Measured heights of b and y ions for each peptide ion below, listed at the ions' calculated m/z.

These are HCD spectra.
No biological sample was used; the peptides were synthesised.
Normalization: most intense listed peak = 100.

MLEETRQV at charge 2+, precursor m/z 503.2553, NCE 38
874.463;33 y7
761.379;100 y6
632.336;34 y5
503.294;50 y4
402.246;4 y3
246.145;4 y2
245.132;14 b2
118.086;6 y1

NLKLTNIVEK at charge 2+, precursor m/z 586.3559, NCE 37
816.483;100 y7
797.488;19 b7
703.398;54 y6
684.404;37 b6
602.351;18 y5
570.361;5 b5
488.308;10 y4
472.792;8 y8²⁺
469.313;12 b4
375.224;38 y3
356.229;25 b3
276.155;40 y2
228.134;9 b2
147.113;34 y1

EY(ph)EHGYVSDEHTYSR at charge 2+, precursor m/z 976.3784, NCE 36
1313.576;100 y11
1256.554;21 y10
1093.491;43 y9
994.422;82 y8
859.266;13 b6
792.363;71 y6
725.821;36 y12²⁺
696.203;15 b5
663.321;44 y5
639.181;16 b4
526.262;11 y4
502.122;12 b3
425.214;14 y3
373.080;10 b2
175.119;17 y1

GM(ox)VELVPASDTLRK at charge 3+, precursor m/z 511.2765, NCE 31
1099.647;3 y10
986.563;5 y9
887.495;100 y8
790.442;13 y7
719.405;19 y6
664.383;11 y12²⁺
645.328;3 b6
632.373;6 y5
614.848;10 y11²⁺
550.327;6 y10²⁺
546.259;5 b5
517.346;8 y4
493.785;13 y9²⁺
444.251;85 y8²⁺
433.175;3 b4
416.298;1 y3
360.206;4 y6²⁺
304.133;8 b3
205.064;45 b2
147.113;4 y1

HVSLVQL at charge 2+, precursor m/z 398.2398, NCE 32
664.378;7 b6
536.319;56 b5
437.251;100 b4
324.167;27 b3
268.663;2 b5²⁺
260.160;6 y2
237.135;71 b2
132.102;41 y1

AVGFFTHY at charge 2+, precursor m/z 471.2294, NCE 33
870.414;2 y7
771.346;73 y6
714.325;11 y5
567.256;24 y4
420.188;36 y3
386.177;11 y6²⁺
357.666;3 y5²⁺
319.140;100 y2
228.134;11 b3
182.081;76 y1
171.113;43 b2

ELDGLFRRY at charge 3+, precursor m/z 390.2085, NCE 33
520.288;8 y8²⁺
463.746;85 y7²⁺
406.232;100 y6²⁺
377.722;3 y5²⁺
338.182;5 y2
321.180;8 y4²⁺
182.081;3 y1